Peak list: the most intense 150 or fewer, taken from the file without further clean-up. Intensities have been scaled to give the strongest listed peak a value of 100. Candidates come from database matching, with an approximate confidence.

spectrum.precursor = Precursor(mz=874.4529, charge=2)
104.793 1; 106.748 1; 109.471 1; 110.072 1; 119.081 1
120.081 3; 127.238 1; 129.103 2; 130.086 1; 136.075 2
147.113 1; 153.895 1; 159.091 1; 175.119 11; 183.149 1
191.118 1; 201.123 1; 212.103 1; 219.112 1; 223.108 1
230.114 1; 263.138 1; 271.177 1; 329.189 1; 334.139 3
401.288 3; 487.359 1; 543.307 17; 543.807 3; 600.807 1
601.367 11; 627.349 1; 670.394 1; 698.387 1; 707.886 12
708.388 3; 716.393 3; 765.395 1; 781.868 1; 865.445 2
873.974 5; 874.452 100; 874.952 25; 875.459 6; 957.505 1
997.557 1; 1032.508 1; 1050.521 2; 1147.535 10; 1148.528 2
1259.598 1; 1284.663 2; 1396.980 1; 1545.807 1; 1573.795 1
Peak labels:
y1 +R 175.119
y3 +LL 401.288
y5 +AE 601.367
y6 +N[+0.9840] 716.393
y10²⁺ 543.307
y13²⁺ +LTD 707.886
y14²⁺ +D 765.395
b2 +FA 219.112
b3 +D 334.139
b10 1032.508
b11 +N[+0.9840] 1147.535
b15 1573.795
y2-NH3 271.177
y6-H2O 698.387
y12-NH3 1284.663
a2 191.118
precursor-H2O²⁺ 865.445
precursor²⁺ 874.452
imm. F 120.081
y10²⁺ 13C 543.807
y13²⁺ 13C 708.388
precursor²⁺ 13C 874.952
precursor²⁺ 13C2 875.459
Call: FADLTDAAARN[+0.9840]AELLR
Probability correct: 0.90
Calculated monoisotopic mass: 1746.8901 Da | Mass error: +0.7 ppm | Intensity explained: 86% | Protein: Glial fibrillary acidic protein (GFAP, P14136) | Location: 261-276 | Organism: Homo sapiens | Neutral mass: 1746.891 Da | Residues whose order the peaks leave open: F1-A2, L4-D6, A7-R10, A12-E13

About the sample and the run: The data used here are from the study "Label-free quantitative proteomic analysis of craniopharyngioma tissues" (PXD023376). Origin (species): Homo sapiens. Recorded for this sample: material: tumor tissue; clinical group: adamantinomatous craniopharyngioma. The protease used was trypsin. Tandem mass spectra were obtained on Q Exactive Plus by means of HCD fragmentation.